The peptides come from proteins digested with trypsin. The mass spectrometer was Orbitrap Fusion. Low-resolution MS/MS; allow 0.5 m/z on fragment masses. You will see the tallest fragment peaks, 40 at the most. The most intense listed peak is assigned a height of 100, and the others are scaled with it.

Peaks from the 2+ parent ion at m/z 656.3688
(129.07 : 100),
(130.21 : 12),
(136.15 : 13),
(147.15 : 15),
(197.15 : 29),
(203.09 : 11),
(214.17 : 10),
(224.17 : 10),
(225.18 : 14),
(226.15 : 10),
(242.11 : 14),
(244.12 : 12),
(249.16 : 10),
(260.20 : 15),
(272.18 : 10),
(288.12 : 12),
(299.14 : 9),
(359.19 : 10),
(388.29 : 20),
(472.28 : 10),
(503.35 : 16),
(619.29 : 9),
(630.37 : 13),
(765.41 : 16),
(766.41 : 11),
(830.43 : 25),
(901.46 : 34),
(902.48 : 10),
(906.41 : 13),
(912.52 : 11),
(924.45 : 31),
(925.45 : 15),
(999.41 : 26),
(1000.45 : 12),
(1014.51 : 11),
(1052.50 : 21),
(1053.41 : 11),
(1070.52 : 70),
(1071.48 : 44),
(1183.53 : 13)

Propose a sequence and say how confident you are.
KIASFFDDKIK
Confidence: confident, 99%
Other candidates: none found

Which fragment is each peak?
| m/z | ion |
|---|---|
| 129.07 | y1-H2O+ |
| 147.15 | y1+ |
| 214.17 | a2+ |
| 224.17 | b2-H2O+ |
| 225.18 | b2-NH3+ |
| 242.11 | b2+ |
| 260.20 | y2+ |
| 388.29 | y3+ |
| 503.35 | y4+ |
| 765.41 | y6+ |
| 906.41 | b8-H2O+ |
| 912.52 | y7+ |
| 924.45 | b8+ |
| 925.45 | b8+ iso1 |
| 999.41 | y8+ |
| 1000.45 | y8+ iso1 |
| 1052.50 | b9+ |
| 1053.41 | b9+ iso1 |
| 1070.52 | y9+ |
| 1071.48 | y9+ iso1 |
| 1183.53 | y10+ |

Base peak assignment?
The m/z 129.07 peak is y1-H2O+, meaning the last residue (K), charge 1+ after loss of water.

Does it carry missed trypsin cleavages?
2; cleavage was missed after K1 and K9.